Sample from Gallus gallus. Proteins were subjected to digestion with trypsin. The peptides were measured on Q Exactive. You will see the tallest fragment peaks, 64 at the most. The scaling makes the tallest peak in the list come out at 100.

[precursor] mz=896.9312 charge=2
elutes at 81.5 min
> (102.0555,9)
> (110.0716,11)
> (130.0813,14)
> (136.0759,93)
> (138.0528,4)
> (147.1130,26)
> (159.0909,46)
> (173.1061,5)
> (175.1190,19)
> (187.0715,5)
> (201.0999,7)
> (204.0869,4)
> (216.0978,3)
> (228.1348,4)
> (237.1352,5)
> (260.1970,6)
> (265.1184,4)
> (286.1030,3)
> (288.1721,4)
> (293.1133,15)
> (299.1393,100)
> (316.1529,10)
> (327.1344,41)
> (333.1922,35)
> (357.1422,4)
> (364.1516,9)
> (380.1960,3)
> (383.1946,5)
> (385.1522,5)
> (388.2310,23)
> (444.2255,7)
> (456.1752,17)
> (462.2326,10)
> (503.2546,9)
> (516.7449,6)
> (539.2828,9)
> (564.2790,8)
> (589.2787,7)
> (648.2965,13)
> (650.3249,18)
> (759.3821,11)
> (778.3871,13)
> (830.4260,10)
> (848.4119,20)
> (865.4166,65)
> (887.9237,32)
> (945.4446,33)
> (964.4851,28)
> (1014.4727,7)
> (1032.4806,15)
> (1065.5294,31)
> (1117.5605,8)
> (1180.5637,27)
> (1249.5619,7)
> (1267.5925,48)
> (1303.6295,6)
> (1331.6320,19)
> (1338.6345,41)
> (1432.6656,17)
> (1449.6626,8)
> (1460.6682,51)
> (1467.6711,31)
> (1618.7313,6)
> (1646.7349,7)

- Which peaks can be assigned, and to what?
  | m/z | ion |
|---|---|
| 147.11 | y1 |
| 333.19 | y2 |
| 462.23 | y3 |
| 648.30 | y5 |
| 848.41 | y7 |
| 589.28 | b5 |
| 759.38 | b7 |
| 830.43 | b8 |
| 945.44 | b9 |
| 1032.48 | b10 |
| 516.74 | b10 2+ |
| 1331.63 | b13 |
| 1460.67 | b14 |
| 1646.73 | b15 |
| 444.23 | y3-H2O |
| 1618.73 | y15-H2O |
| 1014.47 | b10-H2O |
| 564.28 | b11-H2O 2+ |
| 1303.63 | a13 |
| 1432.67 | a14 |
| 887.92 | prec-H2O 2+ |
| 316.15 | int DSL |
| 102.06 | E immonium |
| 159.09 | W immonium |

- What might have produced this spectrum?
  RMATEVAADSLGEEWK, probability 99%

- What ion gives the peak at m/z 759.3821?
  m/z 759.3821 = b7; the first 7 residues (RMATEVA), charge 1+.

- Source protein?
  Small ribosomal subunit protein eS6 (RPS6, P47838), residues 31 to 46 (shared; other genes: 1).

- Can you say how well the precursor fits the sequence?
  The error is +0.9 ppm, given a calculated m/z of 896.9304.

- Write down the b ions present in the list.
  b5, b7, b8, b9, b10, b13, b14 and b15.